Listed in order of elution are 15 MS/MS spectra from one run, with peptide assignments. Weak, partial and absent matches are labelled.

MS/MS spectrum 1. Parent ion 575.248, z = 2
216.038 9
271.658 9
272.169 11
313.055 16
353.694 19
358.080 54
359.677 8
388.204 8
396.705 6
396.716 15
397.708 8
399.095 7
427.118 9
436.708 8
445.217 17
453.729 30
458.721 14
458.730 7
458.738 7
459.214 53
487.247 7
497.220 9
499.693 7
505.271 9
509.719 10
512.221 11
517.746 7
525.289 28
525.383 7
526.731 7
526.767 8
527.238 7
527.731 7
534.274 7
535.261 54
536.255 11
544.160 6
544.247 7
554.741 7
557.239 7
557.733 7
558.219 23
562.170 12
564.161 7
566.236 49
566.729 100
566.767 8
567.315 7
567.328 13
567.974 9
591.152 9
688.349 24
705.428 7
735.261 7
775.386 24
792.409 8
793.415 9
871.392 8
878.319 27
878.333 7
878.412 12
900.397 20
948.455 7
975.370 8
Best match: Y[+79.9663]NSYNRPR
Match probability: 0.98
Species: Homo sapiens
Interpreted peaks: 566.729 [p-NH3++], 358.080 [b_2], 566.236 [p-H2O++], 453.729 [y_7++], 525.289 [y_4-NH3], 878.319 [b_6], 688.349 [y_5-NH3], 775.386 [y_6-NH3], 445.217 [y_7-NH3++], 272.169 [y_2], 271.658 [y_4++], 591.152 [b_4-NH3], 216.038 [a_1], 793.415 [y_6 M+1], 792.409 [y_6], 975.370 [b_7], 396.705 [y_6++]

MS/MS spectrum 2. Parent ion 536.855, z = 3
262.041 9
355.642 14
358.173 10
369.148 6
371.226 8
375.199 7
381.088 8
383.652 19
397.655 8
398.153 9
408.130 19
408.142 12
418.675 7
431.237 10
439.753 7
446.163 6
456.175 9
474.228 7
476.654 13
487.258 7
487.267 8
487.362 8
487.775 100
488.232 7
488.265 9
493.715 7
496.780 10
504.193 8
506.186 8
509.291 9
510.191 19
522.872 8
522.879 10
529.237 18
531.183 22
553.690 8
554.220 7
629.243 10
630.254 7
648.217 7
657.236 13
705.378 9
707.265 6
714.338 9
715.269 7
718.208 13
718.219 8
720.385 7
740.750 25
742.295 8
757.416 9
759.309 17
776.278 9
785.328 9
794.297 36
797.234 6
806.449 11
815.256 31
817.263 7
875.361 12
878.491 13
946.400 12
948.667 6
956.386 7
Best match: GAY[+79.9663]REHPY[+79.9663]GRY[+79.9663]
Match probability: 0.98
Species: Homo sapiens
Interpreted peaks: 794.297 [b_6], 815.256 [y_5], 740.750 [y_9++], 531.183 [p-NH3+++], 408.130 [y_5++], 510.191 [b_4-H2O], 657.236 [b_5], 718.208 [y_4], 476.654 [y_6++], 629.243 [a_5], 776.278 [y_10++], 504.193 [p-H3PO4+++], 397.655 [b_6++]

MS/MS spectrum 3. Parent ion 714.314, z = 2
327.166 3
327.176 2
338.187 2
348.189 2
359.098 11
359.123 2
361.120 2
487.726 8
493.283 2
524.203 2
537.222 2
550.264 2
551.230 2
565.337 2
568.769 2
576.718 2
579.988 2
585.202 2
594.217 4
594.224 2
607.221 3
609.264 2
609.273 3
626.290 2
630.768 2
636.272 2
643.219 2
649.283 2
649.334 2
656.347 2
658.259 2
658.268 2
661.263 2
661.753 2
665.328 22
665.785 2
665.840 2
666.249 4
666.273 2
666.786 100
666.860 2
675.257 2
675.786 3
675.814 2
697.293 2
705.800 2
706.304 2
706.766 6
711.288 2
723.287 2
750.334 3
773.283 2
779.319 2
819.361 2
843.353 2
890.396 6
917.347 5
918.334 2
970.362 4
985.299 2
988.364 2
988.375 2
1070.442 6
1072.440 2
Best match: PAASIAS[+79.9663]GGSNSSNK
Match probability: 0.50
Could also be: PAASIASGGS[+79.9663]NSSNK - 0.15; PAASIASGGSNS[+79.9663]SNK - 0.15
Species: Homo sapiens
Interpreted peaks (first sequence): 665.328 [p-H3PO4++], 890.396 [y_10-H3PO4], 917.347 [y_9], 970.362 [y_10-H2O], 327.166 [b_4], 750.334 [y_8], 819.361 [y_9-H3PO4], 988.375 [y_10], 706.304 [p-NH3++ M+1], 348.189 [y_3], 705.800 [p-NH3++], 551.230 [y_11++], 665.785 [y_14++], 493.283 [b_6-H2O]

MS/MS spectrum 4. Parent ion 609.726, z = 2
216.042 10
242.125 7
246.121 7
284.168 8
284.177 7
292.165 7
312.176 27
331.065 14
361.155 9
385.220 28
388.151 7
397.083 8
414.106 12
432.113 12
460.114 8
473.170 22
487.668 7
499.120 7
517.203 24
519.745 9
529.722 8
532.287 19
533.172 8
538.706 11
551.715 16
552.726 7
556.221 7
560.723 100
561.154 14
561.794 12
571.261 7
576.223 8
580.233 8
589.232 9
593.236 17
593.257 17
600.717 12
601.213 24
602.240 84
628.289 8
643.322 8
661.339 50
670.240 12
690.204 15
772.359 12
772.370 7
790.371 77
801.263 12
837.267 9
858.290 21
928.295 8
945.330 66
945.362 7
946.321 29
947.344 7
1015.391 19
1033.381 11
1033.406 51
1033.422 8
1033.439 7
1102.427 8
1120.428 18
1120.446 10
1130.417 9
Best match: C[+57.0215]LSGMY[+79.9663]DHR
Match probability: 0.99
Species: Homo sapiens
Interpreted peaks: 945.330 [y_7], 312.176 [y_2], 601.213 [p-NH3++], 473.170 [y_7++], 858.290 [y_6], 670.240 [y_4], 600.717 [p-H2O++], 801.263 [y_5], 216.042 [Imm-Y(ph)], 361.155 [b_3], 928.295 [y_7-NH3]

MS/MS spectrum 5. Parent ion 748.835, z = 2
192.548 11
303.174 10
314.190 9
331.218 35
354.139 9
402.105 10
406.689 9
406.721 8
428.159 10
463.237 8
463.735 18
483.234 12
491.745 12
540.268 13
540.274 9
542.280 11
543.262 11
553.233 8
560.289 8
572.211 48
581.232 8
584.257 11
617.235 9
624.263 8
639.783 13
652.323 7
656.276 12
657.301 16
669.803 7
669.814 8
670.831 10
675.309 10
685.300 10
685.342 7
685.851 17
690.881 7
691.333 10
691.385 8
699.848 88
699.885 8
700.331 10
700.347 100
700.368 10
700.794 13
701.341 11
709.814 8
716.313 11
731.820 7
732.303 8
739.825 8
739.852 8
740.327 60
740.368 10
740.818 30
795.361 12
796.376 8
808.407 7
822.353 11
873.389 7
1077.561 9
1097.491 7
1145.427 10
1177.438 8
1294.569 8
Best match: SAY[+79.9663]LGLHDNDRR
Match probability: 0.98
Interpreted peaks: 700.347 [p-H3PO4++ M+1], 699.848 [p-H3PO4++], 740.327 [p-NH3++], 572.211 [b_5], 331.218 [y_2], 657.301 [y_5-H2O], 483.234 [y_8-NH3++], 491.745 [y_8++], 795.361 [y_6-NH3], 543.262 [y_4-NH3], 542.280 [y_4-H2O], 822.353 [b_7], 402.105 [b_3], 675.309 [y_5], 685.300 [b_6], 428.159 [AY[+79.9663]L internal], 406.689 [y_6++], 1077.561 [y_9-H2O], 314.190 [y_2-NH3], 463.237 [y_7++], 739.825 [p-H2O++], 560.289 [y_4], 669.803 [y_10++]

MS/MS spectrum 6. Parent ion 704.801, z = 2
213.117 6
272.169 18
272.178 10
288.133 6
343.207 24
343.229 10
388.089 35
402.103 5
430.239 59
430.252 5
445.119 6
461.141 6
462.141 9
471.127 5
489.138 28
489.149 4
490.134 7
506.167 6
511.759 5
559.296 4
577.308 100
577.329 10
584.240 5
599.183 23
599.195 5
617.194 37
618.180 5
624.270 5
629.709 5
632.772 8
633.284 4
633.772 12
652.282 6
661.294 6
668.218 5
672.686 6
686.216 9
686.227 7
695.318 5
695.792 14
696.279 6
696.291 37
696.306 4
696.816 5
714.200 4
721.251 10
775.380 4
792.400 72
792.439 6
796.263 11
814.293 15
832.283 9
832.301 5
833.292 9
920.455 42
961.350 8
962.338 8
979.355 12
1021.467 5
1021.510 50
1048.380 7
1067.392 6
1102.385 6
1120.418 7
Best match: SGY[+79.9663]TQSQFSAPR
Match probability: 0.99
Species: Homo sapiens
Interpreted peaks: 577.308 [y_5], 792.400 [y_7], 430.239 [y_4], 1021.510 [y_9], 920.455 [y_8], 617.194 [b_5], 388.089 [b_3], 489.138 [b_4], 343.207 [y_3], 599.183 [b_5-H2O], 272.169 [y_2], 695.792 [p-H2O++], 979.355 [b_8], 686.216 [b_6-H2O], 833.292 [b_7 M+1], 832.283 [b_7], 962.338 [b_8-NH3], 632.772 [y_10++], 961.350 [b_8-H2O], 1048.380 [b_9-H2O], 652.282 [y_11-H2O++], 696.279 [p-NH3++], 461.141 [a_4], 471.127 [b_4-H2O], 402.103 [GY[+79.9663]T internal], 559.296 [y_5-H2O], 775.380 [y_7-NH3]

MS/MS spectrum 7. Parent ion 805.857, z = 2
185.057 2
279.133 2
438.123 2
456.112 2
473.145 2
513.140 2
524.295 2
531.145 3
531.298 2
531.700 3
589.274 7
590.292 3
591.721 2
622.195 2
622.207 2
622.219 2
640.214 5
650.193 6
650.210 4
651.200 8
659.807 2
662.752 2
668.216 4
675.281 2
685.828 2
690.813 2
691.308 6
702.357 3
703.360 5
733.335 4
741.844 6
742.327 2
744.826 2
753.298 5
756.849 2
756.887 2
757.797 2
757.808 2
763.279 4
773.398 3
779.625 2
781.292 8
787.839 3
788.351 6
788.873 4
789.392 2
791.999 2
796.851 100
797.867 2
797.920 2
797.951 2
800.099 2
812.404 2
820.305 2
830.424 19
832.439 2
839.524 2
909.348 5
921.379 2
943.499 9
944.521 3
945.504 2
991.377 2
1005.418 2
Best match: ETY[+79.9663]GHLGALGC[+57.0215]AGPK
Match probability: 0.80
Interpreted peaks: 796.851 [p-H2O++], 830.424 [y_9], 943.499 [y_10], 781.292 [b_6], 589.274 [y_6], 650.193 [b_5-H2O], 640.214 [a_5], 753.298 [a_6], 909.348 [b_8], 763.279 [b_6-H2O], 668.216 [b_5], 531.145 [b_4], 702.357 [y_7], 773.398 [y_8], 820.305 [b_7-H2O], 675.281 [b_13-H2O++], 690.813 [y_13++], 513.140 [b_4-H2O], 456.112 [b_3-H2O]

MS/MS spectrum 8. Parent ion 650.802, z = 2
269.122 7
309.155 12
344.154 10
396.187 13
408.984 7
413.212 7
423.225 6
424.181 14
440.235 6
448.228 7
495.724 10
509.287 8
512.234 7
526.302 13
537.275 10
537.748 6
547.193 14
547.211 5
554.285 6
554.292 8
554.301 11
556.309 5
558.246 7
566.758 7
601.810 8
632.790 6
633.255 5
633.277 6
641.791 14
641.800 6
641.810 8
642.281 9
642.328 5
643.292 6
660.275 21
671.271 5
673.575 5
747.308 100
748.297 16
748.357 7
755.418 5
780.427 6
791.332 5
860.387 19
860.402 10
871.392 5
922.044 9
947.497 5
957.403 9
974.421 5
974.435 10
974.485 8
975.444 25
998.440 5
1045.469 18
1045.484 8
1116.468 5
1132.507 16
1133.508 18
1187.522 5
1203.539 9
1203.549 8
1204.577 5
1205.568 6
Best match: PASANISLY[+79.9663]ER
Match probability: 0.99
Species: Homo sapiens
Interpreted peaks: 747.308 [y_5], 660.275 [y_4], 860.387 [y_6], 1133.508 [y_9 M+1], 1045.469 [y_8], 1132.507 [y_9], 641.791 [p-H2O++], 547.193 [y_3], 424.181 [b_5-NH3], 309.155 [b_4-H2O], 344.154 [ASAN internal], 974.435 [y_7], 537.275 [b_6-NH3], 642.281 [p-NH3++], 1203.539 [y_10], 957.403 [y_7-NH3], 554.292 [b_6], 601.810 [p-H3PO4++], 558.246 [y_9-NH3++], 566.758 [y_9++]

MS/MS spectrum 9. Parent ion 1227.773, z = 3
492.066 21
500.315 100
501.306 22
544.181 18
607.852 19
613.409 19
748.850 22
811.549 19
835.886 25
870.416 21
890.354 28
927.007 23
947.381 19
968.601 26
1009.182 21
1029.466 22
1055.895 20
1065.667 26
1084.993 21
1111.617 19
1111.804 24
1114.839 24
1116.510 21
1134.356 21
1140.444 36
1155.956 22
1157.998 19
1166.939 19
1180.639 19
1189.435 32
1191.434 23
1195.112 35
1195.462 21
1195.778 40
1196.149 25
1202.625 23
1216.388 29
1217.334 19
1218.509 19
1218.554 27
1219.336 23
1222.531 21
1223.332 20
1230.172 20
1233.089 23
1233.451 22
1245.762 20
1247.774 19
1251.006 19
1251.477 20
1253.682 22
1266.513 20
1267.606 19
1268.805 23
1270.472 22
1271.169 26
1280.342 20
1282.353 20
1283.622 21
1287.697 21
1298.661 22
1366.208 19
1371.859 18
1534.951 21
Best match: EVEEDS[+79.9663]EDEEMSEDEEDDS[+79.9663]S[+79.9663]GEEVVIPQKK
Match probability: 0.30
Could also be: EVEEDS[+79.9663]EDEEMS[+79.9663]EDEEDDS[+79.9663]SGEEVVIPQKK - 0.10; EVEEDS[+79.9663]EDEEMS[+79.9663]EDEEDDSS[+79.9663]GEEVVIPQKK - 0.10
Interpreted peaks (first sequence): 500.315 [y_4], 1140.444 [y_19++], 1195.112 [p-H3PO4+++], 1270.472 [y_21++], 613.409 [y_5], 811.549 [y_7]

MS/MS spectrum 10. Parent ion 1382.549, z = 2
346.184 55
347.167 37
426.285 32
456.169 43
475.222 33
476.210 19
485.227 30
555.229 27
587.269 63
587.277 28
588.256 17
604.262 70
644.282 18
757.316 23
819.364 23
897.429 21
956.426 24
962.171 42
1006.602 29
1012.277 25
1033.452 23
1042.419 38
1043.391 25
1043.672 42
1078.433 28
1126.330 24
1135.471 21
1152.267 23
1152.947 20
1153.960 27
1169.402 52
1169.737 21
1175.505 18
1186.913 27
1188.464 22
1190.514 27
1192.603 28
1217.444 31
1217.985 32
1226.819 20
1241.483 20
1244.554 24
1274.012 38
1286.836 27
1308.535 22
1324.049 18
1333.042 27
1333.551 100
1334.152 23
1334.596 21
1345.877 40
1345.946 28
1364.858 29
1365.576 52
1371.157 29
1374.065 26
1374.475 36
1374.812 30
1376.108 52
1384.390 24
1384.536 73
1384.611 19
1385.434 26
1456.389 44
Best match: DTLEGAGDTSEVMDTQAGS[+79.9663]VDEENGR selected as M+1
Match probability: 0.45
Could also be: DTLEGAGDTSEVMDT[+79.9663]QAGSVDEENGR selected as M+1 - 0.45
Species: Homo sapiens
Interpreted peaks (first sequence): 1333.551 [p-H3PO4++ M+1], 604.262 [y_5], 587.269 [b_6], 346.184 [y_3], 1274.012 [y_24++], 475.222 [y_4], 1333.042 [p-H3PO4++], 1244.554 [y_12-H3PO4], 1241.483 [y_11], 1152.947 [y_22++], 644.282 [b_7], 1175.505 [b_12]

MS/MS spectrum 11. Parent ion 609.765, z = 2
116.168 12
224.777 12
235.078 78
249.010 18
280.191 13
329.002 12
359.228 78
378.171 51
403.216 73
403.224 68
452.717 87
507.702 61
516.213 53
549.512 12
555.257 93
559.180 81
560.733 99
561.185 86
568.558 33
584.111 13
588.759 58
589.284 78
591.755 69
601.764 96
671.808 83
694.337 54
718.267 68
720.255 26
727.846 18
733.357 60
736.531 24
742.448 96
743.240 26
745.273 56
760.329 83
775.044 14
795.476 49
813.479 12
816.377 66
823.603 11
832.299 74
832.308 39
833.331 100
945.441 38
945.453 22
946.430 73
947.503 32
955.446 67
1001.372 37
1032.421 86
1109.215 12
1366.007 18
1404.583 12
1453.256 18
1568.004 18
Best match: VSSLY[+79.9663]DAMPR
Match probability: 0.75
Interpreted peaks: 1032.421 [y_8], 589.284 [y_5], 403.216 [y_3], 507.702 [y_8-H2O++], 745.273 [b_6], 832.308 [y_6]

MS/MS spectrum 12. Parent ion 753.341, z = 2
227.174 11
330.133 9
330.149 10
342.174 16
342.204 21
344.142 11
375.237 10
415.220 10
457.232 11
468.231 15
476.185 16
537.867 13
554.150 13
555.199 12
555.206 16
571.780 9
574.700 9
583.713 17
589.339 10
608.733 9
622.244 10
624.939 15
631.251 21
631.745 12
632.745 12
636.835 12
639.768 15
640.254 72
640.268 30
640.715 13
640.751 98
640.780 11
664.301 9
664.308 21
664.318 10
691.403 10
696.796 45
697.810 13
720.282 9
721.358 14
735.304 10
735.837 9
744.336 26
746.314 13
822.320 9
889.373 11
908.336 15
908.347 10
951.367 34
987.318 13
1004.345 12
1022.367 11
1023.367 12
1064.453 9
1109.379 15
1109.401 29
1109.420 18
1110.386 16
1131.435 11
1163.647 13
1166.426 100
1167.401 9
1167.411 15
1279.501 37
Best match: ILLGSDY[+79.9663]C[+57.0215]ESIR
Match probability: 0.99
Species: Homo sapiens
Interpreted peaks: 1166.426 [y_9], 640.751 [y_10++ M+1], 640.254 [y_10++], 696.796 [y_11++], 1279.501 [y_10], 1109.401 [y_8], 744.336 [p-H2O++], 631.251 [y_10-H2O++], 664.308 [y_5], 583.713 [y_9++], 555.199 [y_8++], 1004.345 [y_7-H2O], 631.745 [y_10-NH3++], 1023.367 [y_7 M+1], 227.174 [b_2], 1131.435 [b_9], 1022.367 [y_7], 375.237 [y_3], 574.700 [y_9-H2O++]

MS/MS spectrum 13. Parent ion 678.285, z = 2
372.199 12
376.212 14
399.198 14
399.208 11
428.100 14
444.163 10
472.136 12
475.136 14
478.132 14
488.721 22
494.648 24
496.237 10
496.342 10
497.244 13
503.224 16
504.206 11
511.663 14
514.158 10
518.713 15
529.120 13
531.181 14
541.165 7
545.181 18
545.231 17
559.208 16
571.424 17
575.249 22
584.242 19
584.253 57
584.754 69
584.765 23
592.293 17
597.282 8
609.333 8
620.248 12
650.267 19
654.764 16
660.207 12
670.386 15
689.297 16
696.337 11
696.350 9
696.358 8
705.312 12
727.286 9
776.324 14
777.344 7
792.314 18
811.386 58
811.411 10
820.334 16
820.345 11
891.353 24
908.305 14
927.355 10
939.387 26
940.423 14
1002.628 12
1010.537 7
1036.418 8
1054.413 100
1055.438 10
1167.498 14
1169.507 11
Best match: GMIY[+79.9663]DSLDYAK
Match probability: 0.99
Species: Homo sapiens
Interpreted peaks: 1054.413 [y_8], 584.754 [y_9++ M+1], 811.386 [y_7], 584.253 [y_9++], 575.249 [y_9-H2O++], 545.181 [b_4], 592.293 [y_5-NH3], 518.713 [y_8-H2O++], 1167.498 [y_9], 660.207 [b_5], 496.237 [y_4], 609.333 [y_5], 696.358 [y_6], 1036.418 [y_8-H2O]

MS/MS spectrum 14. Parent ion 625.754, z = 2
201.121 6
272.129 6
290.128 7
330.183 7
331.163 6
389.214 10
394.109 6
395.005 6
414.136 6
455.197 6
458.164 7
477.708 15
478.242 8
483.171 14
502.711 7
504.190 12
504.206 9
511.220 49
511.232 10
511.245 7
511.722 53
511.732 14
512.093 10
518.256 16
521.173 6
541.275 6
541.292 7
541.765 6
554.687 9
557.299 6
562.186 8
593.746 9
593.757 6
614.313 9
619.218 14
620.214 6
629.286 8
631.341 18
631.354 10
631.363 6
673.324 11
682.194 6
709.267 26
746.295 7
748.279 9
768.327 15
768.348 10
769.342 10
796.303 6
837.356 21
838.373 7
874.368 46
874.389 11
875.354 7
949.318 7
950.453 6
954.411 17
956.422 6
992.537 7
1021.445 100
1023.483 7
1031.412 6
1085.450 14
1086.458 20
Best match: Y[+79.9663]GIKPEWMM[+15.9949]
Match probability: 0.90
Could also be: Y[+79.9663]GIKPEWM[+15.9949]M - 0.10
Interpreted peaks (first sequence): 709.267 [y_5], 837.356 [y_6], 954.411 [b_7], 768.327 [b_6], 477.708 [b_7++], 483.171 [y_3], 1085.450 [b_8], 414.136 [b_3], 950.453 [y_7]

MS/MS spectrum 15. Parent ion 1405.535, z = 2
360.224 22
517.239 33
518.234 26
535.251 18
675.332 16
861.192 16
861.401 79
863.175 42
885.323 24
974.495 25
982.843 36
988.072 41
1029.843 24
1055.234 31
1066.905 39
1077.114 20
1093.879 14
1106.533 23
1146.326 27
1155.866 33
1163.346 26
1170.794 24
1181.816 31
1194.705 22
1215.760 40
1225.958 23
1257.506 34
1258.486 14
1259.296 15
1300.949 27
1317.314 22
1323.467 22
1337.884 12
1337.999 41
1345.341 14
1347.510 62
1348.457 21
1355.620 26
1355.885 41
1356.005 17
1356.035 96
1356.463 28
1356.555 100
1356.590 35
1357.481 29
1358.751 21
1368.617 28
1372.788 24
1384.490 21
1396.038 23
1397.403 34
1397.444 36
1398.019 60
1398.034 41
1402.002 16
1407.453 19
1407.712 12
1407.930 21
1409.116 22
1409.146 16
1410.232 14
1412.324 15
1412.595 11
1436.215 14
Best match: NTFTAWSDEES[+79.9663]DY[+79.9663]EIDDRDVNK selected as M+1
Match probability: 0.35
Could also be: NTFTAWS[+79.9663]DEESDY[+79.9663]EIDDRDVNK selected as M+1 - 0.10; NTFTAWS[+79.9663]DEES[+79.9663]DYEIDDRDVNK selected as M+1 - 0.05
Interpreted peaks (first sequence): 1356.035 [p-H3PO4++], 861.401 [y_7], 517.239 [b_5-H2O], 518.234 [b_5-NH3], 974.495 [y_8], 1225.958 [b_20-H3PO4++], 1396.038 [p-H2O++], 1323.467 [b_21-NH3++], 360.224 [y_3], 1348.457 [b_11], 535.251 [b_5]

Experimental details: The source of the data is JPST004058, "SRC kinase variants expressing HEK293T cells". The sample was prepared from Homo sapiens. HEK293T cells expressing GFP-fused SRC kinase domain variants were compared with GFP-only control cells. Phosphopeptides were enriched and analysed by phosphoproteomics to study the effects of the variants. The sample: strain: HEK293T; material: cell lysate; extract: TiO2 phosphopeptide enrichment. The enzyme used for digestion was trypsin.